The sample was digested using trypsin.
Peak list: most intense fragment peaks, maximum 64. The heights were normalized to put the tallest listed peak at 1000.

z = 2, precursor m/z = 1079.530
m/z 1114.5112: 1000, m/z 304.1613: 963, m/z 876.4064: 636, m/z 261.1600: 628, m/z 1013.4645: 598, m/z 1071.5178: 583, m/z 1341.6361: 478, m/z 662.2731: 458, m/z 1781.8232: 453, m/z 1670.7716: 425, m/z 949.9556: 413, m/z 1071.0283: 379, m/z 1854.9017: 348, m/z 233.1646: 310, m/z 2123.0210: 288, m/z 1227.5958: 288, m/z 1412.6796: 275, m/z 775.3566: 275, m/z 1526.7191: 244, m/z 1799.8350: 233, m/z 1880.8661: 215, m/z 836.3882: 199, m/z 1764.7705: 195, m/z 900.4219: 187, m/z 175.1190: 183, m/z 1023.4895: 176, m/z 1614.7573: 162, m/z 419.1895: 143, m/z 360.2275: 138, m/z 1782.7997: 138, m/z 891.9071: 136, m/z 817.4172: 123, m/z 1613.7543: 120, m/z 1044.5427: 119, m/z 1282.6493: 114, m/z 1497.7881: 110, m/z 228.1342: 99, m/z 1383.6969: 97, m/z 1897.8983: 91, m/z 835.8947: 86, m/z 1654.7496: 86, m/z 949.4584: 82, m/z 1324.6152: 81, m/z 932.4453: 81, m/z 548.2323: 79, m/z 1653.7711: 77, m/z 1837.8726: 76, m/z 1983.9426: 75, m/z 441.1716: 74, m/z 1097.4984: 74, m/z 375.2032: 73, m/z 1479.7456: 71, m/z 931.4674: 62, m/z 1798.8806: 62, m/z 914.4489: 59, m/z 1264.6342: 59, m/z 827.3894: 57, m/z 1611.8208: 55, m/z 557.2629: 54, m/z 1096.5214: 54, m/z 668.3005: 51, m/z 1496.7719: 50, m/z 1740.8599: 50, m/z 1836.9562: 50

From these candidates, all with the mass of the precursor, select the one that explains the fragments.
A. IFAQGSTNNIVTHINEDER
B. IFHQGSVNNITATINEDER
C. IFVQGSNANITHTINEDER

C - IFVQGSNANITHTINEDER. Matched b and y ions: 14 for A, 15 for B and 28 for C.

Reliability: 0.99
Fragment ions:
m/z 175.1190: y1
m/z 228.1342: int. VQ
m/z 233.1646: a2
m/z 261.1600: b2
m/z 304.1613: y2
m/z 360.2275: b3
m/z 375.2032: int. FVQ
m/z 419.1895: y3
m/z 548.2323: y4
m/z 662.2731: y5
m/z 775.3566: y6
m/z 817.4172: b8
m/z 835.8947: y15²⁺
m/z 876.4064: y7
m/z 931.4674: b9
m/z 949.4584: y17²⁺
m/z 1013.4645: y8
m/z 1044.5427: b10
m/z 1071.0283: precursor-NH3²⁺
m/z 1097.4984: y9-NH3
m/z 1114.5112: y9
m/z 1227.5958: y10
m/z 1264.6342: b12-H2O
m/z 1282.6493: b12
m/z 1324.6152: y11-NH3
m/z 1341.6361: y11
m/z 1383.6969: b13
m/z 1412.6796: y12
m/z 1479.7456: b14-NH3
m/z 1496.7719: b14
m/z 1526.7191: y13
m/z 1613.7543: y14
m/z 1614.7573: y14 M+1
m/z 1670.7716: y15
m/z 1781.8232: y16-NH3
m/z 1837.8726: b17-NH3
m/z 1854.9017: b17
m/z 1880.8661: y17-NH3
m/z 1897.8983: y17
m/z 1983.9426: b18